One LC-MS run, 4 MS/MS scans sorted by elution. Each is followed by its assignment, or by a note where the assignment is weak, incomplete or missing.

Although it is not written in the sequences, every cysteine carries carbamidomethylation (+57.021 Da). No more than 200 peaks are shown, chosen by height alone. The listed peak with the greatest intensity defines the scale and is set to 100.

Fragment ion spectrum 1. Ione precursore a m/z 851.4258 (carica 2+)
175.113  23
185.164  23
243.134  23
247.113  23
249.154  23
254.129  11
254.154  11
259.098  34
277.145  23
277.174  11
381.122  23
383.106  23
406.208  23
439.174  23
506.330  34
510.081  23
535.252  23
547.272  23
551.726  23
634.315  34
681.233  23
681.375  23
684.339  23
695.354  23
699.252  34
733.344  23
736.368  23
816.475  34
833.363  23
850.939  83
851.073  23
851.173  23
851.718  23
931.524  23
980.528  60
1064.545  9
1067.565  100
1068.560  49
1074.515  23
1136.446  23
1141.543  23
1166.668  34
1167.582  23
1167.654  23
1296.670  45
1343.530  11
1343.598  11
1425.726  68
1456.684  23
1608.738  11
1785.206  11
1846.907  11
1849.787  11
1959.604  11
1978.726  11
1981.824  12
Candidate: unidentified
Precursor neutral mass: 1700.837 Da

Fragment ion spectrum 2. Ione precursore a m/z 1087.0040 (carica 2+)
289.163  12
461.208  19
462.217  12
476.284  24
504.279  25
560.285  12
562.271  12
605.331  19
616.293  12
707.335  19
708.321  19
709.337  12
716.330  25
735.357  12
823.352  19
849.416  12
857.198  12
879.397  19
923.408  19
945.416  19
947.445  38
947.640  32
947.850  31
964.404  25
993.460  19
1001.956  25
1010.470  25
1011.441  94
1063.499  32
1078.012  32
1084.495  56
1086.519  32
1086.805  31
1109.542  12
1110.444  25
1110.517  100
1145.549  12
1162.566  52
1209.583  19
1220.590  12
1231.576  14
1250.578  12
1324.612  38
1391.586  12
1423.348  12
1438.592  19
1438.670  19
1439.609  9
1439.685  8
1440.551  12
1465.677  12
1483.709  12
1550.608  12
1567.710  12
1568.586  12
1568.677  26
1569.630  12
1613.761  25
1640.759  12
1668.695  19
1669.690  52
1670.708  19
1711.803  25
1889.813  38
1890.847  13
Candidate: not identified
Precursor neutral mass: 2171.993 Da

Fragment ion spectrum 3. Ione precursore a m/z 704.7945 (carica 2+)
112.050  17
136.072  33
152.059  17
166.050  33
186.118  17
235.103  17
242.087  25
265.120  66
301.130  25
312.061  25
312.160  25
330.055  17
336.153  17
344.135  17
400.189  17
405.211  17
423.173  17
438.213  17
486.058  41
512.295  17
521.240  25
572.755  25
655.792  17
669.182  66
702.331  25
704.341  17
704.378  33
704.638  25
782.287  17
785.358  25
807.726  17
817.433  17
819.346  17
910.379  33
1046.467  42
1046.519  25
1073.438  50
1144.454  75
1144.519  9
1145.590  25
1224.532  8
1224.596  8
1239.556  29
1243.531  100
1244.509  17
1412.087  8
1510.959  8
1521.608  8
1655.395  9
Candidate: KGS(+79.97)GLSGDQYAVM(+15.99)
Match probability: 55%
Alternatives: KGSGLS(+79.97)GDQYAVM(+15.99) (40%)
Same sequence; the site is what is uncertain.
Precursor neutral mass: 1407.574 Da
Fragment ions, assuming the first: Imm-Y = 136.072; y1+ = 166.050; b2+ = 186.118; int. YA = 235.103; y2+ = 265.120; b4-H3PO4+ = 312.160; y3+ = 336.153; b6-H3PO4+ = 512.295; b11++ = 572.755; precursor-H3PO4++ = 655.792; b8+ = 782.287; b9+ = 910.379; b11-H3PO4+ = 1046.467; b10+ = 1073.438; b11+ = 1144.454; b12-H3PO4+ = 1145.590; b12+ = 1243.531

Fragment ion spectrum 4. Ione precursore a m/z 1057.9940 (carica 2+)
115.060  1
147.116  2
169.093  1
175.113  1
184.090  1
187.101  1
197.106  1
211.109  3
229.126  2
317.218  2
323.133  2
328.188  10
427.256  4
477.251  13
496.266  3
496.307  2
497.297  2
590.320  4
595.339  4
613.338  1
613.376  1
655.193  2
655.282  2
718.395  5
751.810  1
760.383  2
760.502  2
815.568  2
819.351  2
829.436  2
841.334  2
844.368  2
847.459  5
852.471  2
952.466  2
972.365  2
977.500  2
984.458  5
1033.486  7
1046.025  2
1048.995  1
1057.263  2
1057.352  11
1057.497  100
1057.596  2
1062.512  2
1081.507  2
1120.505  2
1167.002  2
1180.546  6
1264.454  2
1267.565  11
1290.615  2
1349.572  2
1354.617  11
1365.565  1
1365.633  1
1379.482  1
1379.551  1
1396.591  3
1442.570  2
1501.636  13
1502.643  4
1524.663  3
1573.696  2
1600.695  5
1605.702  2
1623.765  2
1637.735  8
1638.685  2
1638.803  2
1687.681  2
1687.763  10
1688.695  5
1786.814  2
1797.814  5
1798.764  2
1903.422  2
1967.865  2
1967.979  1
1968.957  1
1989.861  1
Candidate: DIVVSVM(+15.99)SAMGEEQMCALK at M+1
Match probability: 85%
Formula: C86H148N22O31S4
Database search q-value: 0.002
Precursor neutral mass: 2113.973 Da (M+1 peak)
Fragment ions: y1+ = 147.116; b2-H2O+ = 211.109; b2+ = 229.126; b3+ = 328.188; b4+ = 427.256; b5-H2O+ = 496.266; b6-H2O+ = 595.339; b6+ = 613.338; b7+ = 760.383; b8-H2O+ = 829.436; y15++ = 844.368; b8+ = 847.459; precursor-NH3++ = 1048.995; precursor++ = 1057.497; y11+ = 1267.565; y12+ = 1354.617; y13+ = 1501.636; y13+ 13C = 1502.643; y14+ = 1600.695; b15-H2O+ = 1605.702; b15+ = 1623.765; y15+ = 1687.681; y15+ 13C = 1688.695; y16+ = 1786.814; b18+ = 1967.865

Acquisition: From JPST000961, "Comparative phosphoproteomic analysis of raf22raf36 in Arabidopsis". Source species: Arabidopsis thaliana. Peptides were produced with trypsin as the protease. Source instrument: TripleTOF 5600.